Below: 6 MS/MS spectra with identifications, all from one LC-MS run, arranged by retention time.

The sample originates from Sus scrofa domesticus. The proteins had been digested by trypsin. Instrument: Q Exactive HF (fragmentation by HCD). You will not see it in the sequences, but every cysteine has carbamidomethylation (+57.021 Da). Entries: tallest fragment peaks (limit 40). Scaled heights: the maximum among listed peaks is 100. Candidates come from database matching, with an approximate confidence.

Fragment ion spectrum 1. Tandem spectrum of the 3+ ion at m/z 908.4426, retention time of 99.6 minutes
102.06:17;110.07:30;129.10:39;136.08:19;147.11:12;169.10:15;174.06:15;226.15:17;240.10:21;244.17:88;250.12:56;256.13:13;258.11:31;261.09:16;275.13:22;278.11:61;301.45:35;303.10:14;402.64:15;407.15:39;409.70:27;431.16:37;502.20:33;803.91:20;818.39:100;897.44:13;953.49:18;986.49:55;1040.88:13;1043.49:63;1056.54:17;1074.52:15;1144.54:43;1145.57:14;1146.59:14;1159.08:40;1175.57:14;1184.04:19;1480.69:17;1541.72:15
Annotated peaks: 147.11 = y1+ +K, 818.39 = y8+, 409.70 = y8++, 986.49 = y10+ +PA, 1043.49 = y11+ +G, 1144.54 = y12+ +T, 1159.08 = y23++, 278.11 = b2+ +NY, 407.15 = b3+ +E, 1074.52 = b9+, 1175.57 = b10+ +T, 1480.69 = b13+ +FSA, 129.10 = y1-H2O+, 261.09 = b2-NH3+, 250.12 = a2+, 169.10 = int PA, 240.10 = int EAG-H2O, 256.13 = int TGP, 258.11 = int EAG, 102.06 = immonium E, 136.08 = immonium Y
Proposed sequence: NYEPSVDRLTFSAVTGPAPSEEAGTK
How sure: strong
Mods: none; Molecular formula: C118H183N31O43

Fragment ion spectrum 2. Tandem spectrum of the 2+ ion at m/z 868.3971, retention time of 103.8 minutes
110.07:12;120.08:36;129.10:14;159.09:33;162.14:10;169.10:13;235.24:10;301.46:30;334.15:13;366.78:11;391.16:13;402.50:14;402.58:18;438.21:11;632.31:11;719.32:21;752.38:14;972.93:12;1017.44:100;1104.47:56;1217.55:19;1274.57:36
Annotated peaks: 719.32 = y6+, 1017.44 = y9+ +PSN, 1104.47 = y10+ +S, 1217.55 = y11+ +L, 1274.57 = y12+ +G, 632.31 = b6+, 334.15 = int FW, 120.08 = immonium F, 159.09 = immonium W
Proposed sequence: AGFWGLSPSNPEGCTR
How sure: strong
Mods: only the fixed ones; Molecular formula: C75H110N22O24S

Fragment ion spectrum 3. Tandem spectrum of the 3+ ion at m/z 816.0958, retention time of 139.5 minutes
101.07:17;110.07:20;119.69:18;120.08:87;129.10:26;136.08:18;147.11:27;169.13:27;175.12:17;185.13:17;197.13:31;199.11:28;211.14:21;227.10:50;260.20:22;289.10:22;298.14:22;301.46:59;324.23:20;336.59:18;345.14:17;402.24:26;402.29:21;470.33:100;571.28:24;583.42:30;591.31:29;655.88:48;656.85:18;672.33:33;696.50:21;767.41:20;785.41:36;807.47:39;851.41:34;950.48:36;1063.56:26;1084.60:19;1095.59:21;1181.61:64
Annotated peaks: 147.11 = y1+ +K, 571.28 = y5+, 672.33 = y6+ +T, 785.41 = y7+ +L, 1181.61 = y11+, 591.31 = y11++, 197.13 = b2+ +VP, 851.41 = b8+, 950.48 = b9+ +V, 1063.56 = b10+ +L, 129.10 = y1-H2O+, 767.41 = y7-H2O+, 169.13 = a2+, 298.14 = int PEA, 110.07 = immonium H
Proposed sequence: VPPEGLEEVLTTPEAVLTGHTEK
How sure: strong
Mods: none; Molecular formula: C108H176N26O38

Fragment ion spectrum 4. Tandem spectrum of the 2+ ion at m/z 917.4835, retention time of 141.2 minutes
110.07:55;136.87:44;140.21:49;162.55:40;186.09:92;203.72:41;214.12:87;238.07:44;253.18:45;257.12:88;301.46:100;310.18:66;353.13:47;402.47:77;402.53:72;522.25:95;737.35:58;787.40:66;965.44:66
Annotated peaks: 310.18 = y2+ +YK, 522.25 = y4+ +PD, 737.35 = y7+ +GAS, 965.44 = y9+ +DL, 186.09 = b2+ +NA, 257.12 = b3+ +A, 214.12 = int AAA
Proposed sequence: NAAALTTLLDLGASPDYK
How sure: strong
Mods: none; Molecular formula: C81H132N20O28

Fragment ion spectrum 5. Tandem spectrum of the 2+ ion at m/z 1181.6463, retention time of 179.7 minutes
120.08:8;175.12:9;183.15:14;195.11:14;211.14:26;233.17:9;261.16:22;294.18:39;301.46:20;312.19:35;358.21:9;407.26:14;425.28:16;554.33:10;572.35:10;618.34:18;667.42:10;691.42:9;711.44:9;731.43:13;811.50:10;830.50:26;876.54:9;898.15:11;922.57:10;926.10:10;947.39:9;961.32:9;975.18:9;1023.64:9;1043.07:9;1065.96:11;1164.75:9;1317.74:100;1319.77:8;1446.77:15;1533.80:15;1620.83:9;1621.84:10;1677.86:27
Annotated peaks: 175.12 = y1+ +R, 618.34 = y5+, 731.43 = y6+ +I, 830.50 = y7+ +V, 1317.74 = y12+, 1446.77 = y13+ +E, 1533.80 = y14+ +S, 1620.83 = y15+ +S, 1677.86 = y16+ +G, 261.16 = b2+ +IF, 358.21 = b3+ +P, 572.35 = b5+ +LT, 1043.07 = y20-NH3++, 554.33 = b5-H2O+, 667.42 = b6-H2O+, 233.17 = a2+, 183.15 = int PL-CO, 211.14 = int PL, 294.18 = int PLT-H2O, 312.19 = int PLT, 425.28 = int PLTL, 120.08 = immonium F, 1621.84 = y15+ iso1
Proposed sequence: IFPLTLGSSEPAGYVVIACLVR
How sure: very strong
Mods: only the fixed ones; Molecular formula: C109H176N26O30S

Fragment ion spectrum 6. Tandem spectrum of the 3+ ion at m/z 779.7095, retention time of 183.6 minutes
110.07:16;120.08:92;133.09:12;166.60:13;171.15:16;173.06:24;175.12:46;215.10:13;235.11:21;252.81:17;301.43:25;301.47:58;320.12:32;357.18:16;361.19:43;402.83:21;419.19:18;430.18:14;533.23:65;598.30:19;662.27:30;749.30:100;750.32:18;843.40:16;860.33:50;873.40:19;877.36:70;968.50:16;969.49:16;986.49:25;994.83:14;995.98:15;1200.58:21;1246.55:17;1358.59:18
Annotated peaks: 175.12 = y1+ +R, 361.19 = y3+ +AD, 533.23 = y5+ +GD, 662.27 = y6+ +E, 749.30 = y7+ +S, 877.36 = y8+ +Q, 873.40 = b8+, 986.49 = b9+ +I, 1200.58 = b11+ +VD, 860.33 = y8-NH3+, 430.18 = y8-H2O++, 598.30 = b6-H2O+, 173.06 = int GD, 215.10 = int VD, 357.18 = int VQE, 120.08 = immonium F
Proposed sequence: AGTTWVQEIVDFIQSEGDADR
How sure: strong
Mods: none; Molecular formula: C101H153N27O37